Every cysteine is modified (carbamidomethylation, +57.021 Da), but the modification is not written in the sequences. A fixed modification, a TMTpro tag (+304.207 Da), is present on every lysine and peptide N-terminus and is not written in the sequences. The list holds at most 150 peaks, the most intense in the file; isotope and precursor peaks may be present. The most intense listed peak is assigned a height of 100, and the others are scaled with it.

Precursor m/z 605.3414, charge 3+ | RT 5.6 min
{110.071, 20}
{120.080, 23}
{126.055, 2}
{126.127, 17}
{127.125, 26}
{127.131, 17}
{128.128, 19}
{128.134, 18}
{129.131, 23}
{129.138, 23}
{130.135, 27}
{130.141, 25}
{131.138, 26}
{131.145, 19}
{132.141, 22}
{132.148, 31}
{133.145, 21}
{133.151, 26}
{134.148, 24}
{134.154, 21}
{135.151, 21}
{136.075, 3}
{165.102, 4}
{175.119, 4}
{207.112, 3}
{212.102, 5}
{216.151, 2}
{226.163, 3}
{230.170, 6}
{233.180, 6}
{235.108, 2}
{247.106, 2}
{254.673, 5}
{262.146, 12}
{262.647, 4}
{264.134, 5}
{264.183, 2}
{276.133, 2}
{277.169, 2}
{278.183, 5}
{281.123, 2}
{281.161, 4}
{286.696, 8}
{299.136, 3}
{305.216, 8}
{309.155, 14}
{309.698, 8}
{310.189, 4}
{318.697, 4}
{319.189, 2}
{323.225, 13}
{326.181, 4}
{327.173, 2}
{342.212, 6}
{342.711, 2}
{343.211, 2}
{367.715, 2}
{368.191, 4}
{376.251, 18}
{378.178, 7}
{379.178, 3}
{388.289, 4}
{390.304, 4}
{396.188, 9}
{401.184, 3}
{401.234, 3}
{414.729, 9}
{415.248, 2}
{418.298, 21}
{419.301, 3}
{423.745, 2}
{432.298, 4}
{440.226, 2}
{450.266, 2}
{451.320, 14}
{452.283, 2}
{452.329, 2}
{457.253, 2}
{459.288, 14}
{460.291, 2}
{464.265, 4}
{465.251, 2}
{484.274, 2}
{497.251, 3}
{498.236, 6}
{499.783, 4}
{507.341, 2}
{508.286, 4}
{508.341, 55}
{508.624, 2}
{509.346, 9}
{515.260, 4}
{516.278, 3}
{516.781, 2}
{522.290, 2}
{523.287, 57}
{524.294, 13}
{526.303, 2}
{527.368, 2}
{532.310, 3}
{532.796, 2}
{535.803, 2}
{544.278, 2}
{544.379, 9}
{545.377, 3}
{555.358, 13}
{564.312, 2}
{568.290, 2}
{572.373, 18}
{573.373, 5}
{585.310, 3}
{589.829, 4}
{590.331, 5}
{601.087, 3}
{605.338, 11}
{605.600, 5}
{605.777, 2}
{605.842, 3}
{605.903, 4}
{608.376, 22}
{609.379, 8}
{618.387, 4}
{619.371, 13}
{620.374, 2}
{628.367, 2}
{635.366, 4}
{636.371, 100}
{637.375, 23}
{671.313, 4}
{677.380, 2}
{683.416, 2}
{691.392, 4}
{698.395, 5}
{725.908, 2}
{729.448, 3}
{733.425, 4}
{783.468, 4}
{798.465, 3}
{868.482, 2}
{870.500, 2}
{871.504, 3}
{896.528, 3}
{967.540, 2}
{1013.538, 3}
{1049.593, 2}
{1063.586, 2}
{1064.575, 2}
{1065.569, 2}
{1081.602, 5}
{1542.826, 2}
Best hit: AM[Oxidation]LPPNSFQGK, 99%
Modifications: oxidation on M2 | Formula: C69[13C]14H134N16[15N]4O22S | Error: -1.6 ppm | Matched intensity: 72% | Protein: 2,4-dienoyl-CoA reductase [(3E)-enoyl-CoA-producing], mitochondrial (DECR1, Q16698) | Measured neutral mass: 1813.002 Da | Order not shown by the fragments: P5-N6, F8-Q9
Assigned peaks: 120.080 is Imm-F; 126.127 is tag reporter; 127.125 is tag reporter; 127.131 is tag reporter; 128.128 is tag reporter; 128.134 is tag reporter; 129.131 is tag reporter; 129.138 is tag reporter; 130.135 is tag reporter; 130.141 is tag reporter; 131.138 is tag reporter; 131.145 is tag reporter; 132.141 is tag reporter; 132.148 is tag reporter; 133.145 is tag reporter; 133.151 is tag reporter; 134.148 is tag reporter; 134.154 is tag reporter; 135.151 is tag reporter; 207.112 is internal SF-CO; 212.102 is internal PN; 226.163 is y1++; 235.108 is internal SF; 254.673 is y2++; 276.133 is internal FQ; 281.123 is internal PNS-H2O; 299.136 is internal PNS; 305.216 is intact tag; 309.155 is internal PPN; 310.189 is y3-NH3++; 376.251 is b1; 396.188 is internal PPNS; 451.320 is y1; 459.288 is b2-CH4SO; 460.291 is b2-CH4SO iso1; 508.341 is y2; 509.346 is y2 iso1; 523.287 is b2; 524.294 is b2 iso1; 572.373 is b3-CH4SO; 573.373 is b3-CH4SO iso1; 589.829 is y8++; 590.331 is y8++ iso1; 605.338 is precursor+++; 608.376 is a3; 609.379 is a3 iso1; 618.387 is y3-H2O; 619.371 is y3-NH3; 620.374 is y3-NH3 iso1; 636.371 is b3; 637.375 is b3 iso1; 671.313 is internal PPNSFQ; 733.425 is b4; 783.468 is y4; 870.500 is y5; 1013.538 is b7-H2O; 1063.586 is y7-H2O; 1064.575 is y7-NH3; 1065.569 is y7-NH3 iso1; 1081.602 is y7

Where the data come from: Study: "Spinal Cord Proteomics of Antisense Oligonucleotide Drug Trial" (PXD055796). Species sampled: Homo sapiens. Enzymatic digestion was performed using trypsin. Run on Orbitrap Astral, fragmented with HCD.